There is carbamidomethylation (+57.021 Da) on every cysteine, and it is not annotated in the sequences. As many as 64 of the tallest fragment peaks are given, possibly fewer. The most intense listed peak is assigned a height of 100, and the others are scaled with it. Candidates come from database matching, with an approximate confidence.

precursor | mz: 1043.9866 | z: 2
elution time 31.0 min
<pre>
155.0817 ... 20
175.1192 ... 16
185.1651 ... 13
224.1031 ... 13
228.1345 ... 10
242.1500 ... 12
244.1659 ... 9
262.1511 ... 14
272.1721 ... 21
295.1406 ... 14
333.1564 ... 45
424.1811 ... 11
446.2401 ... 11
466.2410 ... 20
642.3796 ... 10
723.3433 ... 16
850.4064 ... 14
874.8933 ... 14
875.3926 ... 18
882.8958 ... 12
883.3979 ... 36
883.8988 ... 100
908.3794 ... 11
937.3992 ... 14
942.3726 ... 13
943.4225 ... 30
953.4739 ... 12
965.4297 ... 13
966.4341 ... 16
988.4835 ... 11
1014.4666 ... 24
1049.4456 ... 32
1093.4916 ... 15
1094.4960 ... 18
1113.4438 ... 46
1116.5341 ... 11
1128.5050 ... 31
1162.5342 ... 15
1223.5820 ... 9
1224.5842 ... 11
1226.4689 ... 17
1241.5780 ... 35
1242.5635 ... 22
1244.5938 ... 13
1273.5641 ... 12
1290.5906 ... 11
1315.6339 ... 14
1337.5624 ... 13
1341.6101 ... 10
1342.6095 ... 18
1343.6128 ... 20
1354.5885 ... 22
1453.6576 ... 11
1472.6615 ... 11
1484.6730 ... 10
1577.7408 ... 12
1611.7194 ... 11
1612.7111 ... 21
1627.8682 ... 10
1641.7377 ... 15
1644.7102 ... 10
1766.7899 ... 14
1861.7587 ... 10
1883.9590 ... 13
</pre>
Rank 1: FGQISTVQIGNGCGGM[Oxidation]GPYK
Est. probability: 0.90
Modifications: oxidation on M16
Precursor mass error: -1.2 ppm
Intensity explained: 22%
Bond coverage: 6 of 19
Neutral mass: 2085.959 Da
Matched peaks:
<pre>
155.0817 ... 20 (none)
175.1192 ... 16 (none)
185.1651 ... 13 (none)
224.1031 ... 13 (none)
228.1345 ... 10 (none)
242.1500 ... 12 (none)
244.1659 ... 9 (none)
262.1511 ... 14 (none)
272.1721 ... 21 (none)
295.1406 ... 14 (none)
333.1564 ... 45 (b3)
424.1811 ... 11 (none)
446.2401 ... 11 (b4)
466.2410 ... 20 (none)
642.3796 ... 10 (none)
723.3433 ... 16 (none)
850.4064 ... 14 (none)
874.8933 ... 14 (none)
875.3926 ... 18 (none)
882.8958 ... 12 (none)
883.3979 ... 36 (none)
883.8988 ... 100 (none)
908.3794 ... 11 (none)
937.3992 ... 14 (none)
942.3726 ... 13 (y9)
943.4225 ... 30 (none)
953.4739 ... 12 (none)
965.4297 ... 13 (none)
966.4341 ... 16 (none)
988.4835 ... 11 (none)
1014.4666 ... 24 (none)
1049.4456 ... 32 (y11-64)
1093.4916 ... 15 (none)
1094.4960 ... 18 (none)
1113.4438 ... 46 (y11)
1116.5341 ... 11 (none)
1128.5050 ... 31 (none)
1162.5342 ... 15 (y12-64)
1223.5820 ... 9 (none)
1224.5842 ... 11 (none)
1226.4689 ... 17 (none)
1241.5780 ... 35 (none)
1242.5635 ... 22 (none)
1244.5938 ... 13 (none)
1273.5641 ... 12 (none)
1290.5906 ... 11 (y13-64)
1315.6339 ... 14 (none)
1337.5624 ... 13 (y13-17)
1341.6101 ... 10 (none)
1342.6095 ... 18 (none)
1343.6128 ... 20 (none)
1354.5885 ... 22 (y13)
1453.6576 ... 11 (y14)
1472.6615 ... 11 (none)
1484.6730 ... 10 (none)
1577.7408 ... 12 (y16-64)
1611.7194 ... 11 (none)
1612.7111 ... 21 (none)
1627.8682 ... 10 (none)
1641.7377 ... 15 (y16)
1644.7102 ... 10 (none)
1766.7899 ... 14 (none)
1861.7587 ... 10 (none)
1883.9590 ... 13 (none)
</pre>

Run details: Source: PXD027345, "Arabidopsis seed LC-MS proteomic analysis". The material is from Arabidopsis thaliana. Conditions of this sample: strain: Columbia-0; material: germinating seeds; genotype: wild type; extract: total protein, chloroform/methanol precipitation, tryptic digest. The digesting enzyme was trypsin. MS instrument: Q Exactive HF | fragmentation: HCD.